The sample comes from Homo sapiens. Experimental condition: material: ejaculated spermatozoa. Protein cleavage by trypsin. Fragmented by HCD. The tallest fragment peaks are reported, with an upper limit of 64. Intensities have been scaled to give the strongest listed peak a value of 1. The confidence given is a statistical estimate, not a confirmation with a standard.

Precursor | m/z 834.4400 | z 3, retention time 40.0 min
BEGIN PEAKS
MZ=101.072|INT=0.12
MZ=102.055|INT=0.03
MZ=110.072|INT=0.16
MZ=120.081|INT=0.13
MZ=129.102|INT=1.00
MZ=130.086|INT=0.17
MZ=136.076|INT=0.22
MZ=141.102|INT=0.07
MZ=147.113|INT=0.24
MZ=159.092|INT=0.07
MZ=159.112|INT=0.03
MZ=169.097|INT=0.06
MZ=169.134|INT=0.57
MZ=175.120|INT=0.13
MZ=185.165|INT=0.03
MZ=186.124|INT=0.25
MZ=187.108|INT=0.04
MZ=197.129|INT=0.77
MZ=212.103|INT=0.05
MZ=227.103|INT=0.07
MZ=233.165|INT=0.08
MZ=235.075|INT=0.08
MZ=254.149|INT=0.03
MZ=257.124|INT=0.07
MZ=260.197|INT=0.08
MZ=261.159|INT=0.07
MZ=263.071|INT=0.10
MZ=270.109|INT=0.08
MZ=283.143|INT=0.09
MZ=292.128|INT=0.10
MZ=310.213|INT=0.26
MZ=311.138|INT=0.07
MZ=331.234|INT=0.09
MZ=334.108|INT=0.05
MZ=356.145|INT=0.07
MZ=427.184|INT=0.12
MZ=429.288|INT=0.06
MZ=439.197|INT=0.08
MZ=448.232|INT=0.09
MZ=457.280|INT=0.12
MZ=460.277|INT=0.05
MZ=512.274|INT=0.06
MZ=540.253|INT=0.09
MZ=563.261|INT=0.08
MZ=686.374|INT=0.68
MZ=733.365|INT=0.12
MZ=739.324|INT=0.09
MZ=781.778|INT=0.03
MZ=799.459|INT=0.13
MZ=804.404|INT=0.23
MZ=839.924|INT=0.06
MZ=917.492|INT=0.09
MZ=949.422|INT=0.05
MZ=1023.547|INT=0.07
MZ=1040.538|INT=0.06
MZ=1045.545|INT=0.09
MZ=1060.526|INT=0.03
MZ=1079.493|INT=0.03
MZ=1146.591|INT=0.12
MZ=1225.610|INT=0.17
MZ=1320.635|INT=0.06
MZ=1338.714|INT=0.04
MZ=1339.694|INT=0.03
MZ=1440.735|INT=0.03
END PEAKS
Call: GKPVIFYQQTLSDSHLPEEALK with an M+1 precursor (45%); GKPVIFYQ(deam)QTLSDSHLPEEALK (30%); GKPVIFYQQ(deam)TLSDSHLPEEALK (15%)
Species: Homo sapiens
Matched peaks for the first candidate:
- imm(Q), 101.072
- imm(E), 102.055
- imm(H), 110.072
- imm(F), 120.081
- y1-H2O, 129.102
- y1-NH3, 130.086
- imm(Y), 136.076
- y1, 147.113
- b2-NH3, 169.097
- b2, 186.124
- y2, 260.197
- internal-PVI, 310.213
- y3, 331.234
- internal-PEE, 356.145
- internal-PEEA, 427.184
- internal-FYQ, 439.197
- internal-PVIF, 457.280
- y4, 460.277
- y9^2, 512.274
- y6, 686.374
- y7, 799.459
- y15-NH3^2, 839.924
- y9, 1023.547
- y11, 1225.610